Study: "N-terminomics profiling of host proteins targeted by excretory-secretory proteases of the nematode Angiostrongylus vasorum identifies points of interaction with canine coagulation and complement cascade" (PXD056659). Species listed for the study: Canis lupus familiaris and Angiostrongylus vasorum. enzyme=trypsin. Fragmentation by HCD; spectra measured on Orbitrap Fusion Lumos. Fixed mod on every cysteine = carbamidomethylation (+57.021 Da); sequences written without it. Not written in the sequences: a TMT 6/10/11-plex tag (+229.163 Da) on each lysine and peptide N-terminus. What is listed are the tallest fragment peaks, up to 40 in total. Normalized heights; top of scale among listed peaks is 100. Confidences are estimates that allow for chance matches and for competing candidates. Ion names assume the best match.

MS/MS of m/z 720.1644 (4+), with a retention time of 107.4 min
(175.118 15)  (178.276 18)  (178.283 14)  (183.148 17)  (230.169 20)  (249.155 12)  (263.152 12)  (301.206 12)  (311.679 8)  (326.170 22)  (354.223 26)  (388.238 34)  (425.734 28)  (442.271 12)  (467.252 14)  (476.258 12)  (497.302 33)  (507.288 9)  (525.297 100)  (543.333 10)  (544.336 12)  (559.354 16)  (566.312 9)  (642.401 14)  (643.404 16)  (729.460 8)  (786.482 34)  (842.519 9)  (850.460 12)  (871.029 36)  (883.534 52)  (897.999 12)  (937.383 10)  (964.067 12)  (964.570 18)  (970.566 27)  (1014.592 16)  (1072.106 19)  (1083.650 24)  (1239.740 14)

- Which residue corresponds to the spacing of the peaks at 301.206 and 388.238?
  Spacing 87.032 -> serine (S), residue mass 87.032.

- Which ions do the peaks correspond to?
  175.12 = y1 +R; 559.35 = y5; 729.46 = y7 +GL; 786.48 = y8 +G; 883.53 = y9 +P; 442.27 = y9^2; 970.57 = y10 +S; 1083.65 = y11 +L; 1239.74 = y13 +GV; 842.52 = y15^2 +SK; 871.03 = y16^2 +G; 964.07 = y17^2 +W; 1014.59 = y18^2 +T; 1072.11 = y19^2 +D; 301.21 = b1 +A; 388.24 = b2 +S; 525.30 = b3 +H; 263.15 = b3^2; 311.68 = b4^2 +P; 850.46 = b6 +LD; 425.73 = b6^2; 476.26 = b7^2 +T; 898.00 = b13^2; 507.29 = b3-H2O; 467.25 = b7-H2O^2; 497.30 = a3; 326.17 = int. PLD; 230.17 = intact tag; 964.57 = y17^2 iso1

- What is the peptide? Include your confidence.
  ASHPLDTWGSKGVLSPGGLASLLR
Confidence in the match: 99%

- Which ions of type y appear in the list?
  y1, y5, y7, y8, y9, y10, y11, y13, y15, y16, y17, y18 and y19.

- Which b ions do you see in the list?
  b1, b2, b3, b4, b6, b7 and b13.

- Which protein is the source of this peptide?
  C4a anaphylatoxin (LOC481722, A0A8P0PB17, Canis lupus), residues 1136 to 1159; number of other genes with the same peptide: 1.